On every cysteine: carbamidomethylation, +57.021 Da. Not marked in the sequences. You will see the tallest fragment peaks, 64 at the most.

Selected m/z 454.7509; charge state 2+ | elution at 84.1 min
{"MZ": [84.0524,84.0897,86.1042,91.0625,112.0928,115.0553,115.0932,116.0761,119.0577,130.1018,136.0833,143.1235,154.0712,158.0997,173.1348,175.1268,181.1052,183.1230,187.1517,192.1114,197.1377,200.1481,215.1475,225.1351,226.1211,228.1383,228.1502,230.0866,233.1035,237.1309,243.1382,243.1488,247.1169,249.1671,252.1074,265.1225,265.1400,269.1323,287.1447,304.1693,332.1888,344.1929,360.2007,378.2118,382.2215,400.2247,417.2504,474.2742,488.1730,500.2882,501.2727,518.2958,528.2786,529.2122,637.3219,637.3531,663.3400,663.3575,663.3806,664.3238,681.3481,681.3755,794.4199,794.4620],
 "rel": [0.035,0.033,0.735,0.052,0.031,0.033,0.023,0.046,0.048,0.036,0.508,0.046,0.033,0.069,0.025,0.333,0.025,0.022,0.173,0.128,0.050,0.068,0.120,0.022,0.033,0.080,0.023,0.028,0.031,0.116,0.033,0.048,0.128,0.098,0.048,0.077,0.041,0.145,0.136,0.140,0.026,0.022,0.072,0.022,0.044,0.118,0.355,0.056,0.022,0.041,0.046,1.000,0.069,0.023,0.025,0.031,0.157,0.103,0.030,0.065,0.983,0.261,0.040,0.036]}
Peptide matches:
1. GGLYTLER | 90%
Calculated monoisotopic mass: 907.4763 Da; Explained intensity: 38%; Cleavages seen: 3 of 7; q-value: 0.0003; Protein: Threonine synthase (thrC, O24924); Residues: 28-35; Organism: Helicobacter pylori; Precursor neutral mass: 907.487 Da; Order not fixed by the main ion series: G1-L3, L6-R8
Peak assignments: y3 417.2504; y4 518.2958; y5 681.3481; b3 228.1383; y3-17 400.2247; y4-18 500.2882; y4-17 501.2727; y5-18 663.3400; y5-17 664.3238

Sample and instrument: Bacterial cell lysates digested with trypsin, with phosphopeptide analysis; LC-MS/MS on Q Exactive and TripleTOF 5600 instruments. Conditions of this sample: organism: Helicobacter pylori. Digest: trypsin.